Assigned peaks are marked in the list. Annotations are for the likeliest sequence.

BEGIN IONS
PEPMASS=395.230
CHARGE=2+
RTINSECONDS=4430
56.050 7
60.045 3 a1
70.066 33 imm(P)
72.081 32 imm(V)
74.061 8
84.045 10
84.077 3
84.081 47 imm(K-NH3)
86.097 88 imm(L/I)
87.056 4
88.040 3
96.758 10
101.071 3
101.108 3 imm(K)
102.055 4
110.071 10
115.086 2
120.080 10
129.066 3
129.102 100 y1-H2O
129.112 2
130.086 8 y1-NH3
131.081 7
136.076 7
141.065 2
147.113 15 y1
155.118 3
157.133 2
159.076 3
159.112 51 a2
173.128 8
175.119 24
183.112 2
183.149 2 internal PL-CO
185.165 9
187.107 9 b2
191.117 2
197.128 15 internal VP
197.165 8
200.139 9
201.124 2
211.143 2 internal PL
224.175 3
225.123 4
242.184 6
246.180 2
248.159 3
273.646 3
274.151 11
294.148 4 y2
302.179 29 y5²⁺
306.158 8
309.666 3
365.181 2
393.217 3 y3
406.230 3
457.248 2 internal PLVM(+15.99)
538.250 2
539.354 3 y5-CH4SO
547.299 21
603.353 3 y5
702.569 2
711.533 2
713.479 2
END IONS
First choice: SVPLVM(+15.99)K
P(correct): 90%
PTMs: oxidation on M6 | Calculated monoisotopic mass: 788.4466 Da | Cleavages seen: 4 of 6 | Protein match: JmjC domain-containing protein (TRIADDRAFT_63974, B3RX21) | Stretches of unproven order: S1-V2, P3-L4

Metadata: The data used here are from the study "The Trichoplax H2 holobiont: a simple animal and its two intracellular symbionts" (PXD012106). The analysed material came from Trichoplax sp. H2. Recorded for this sample: material: whole animals. The sample was digested using trypsin. Spectra were acquired by HCD fragmentation; the instrument was Q Exactive.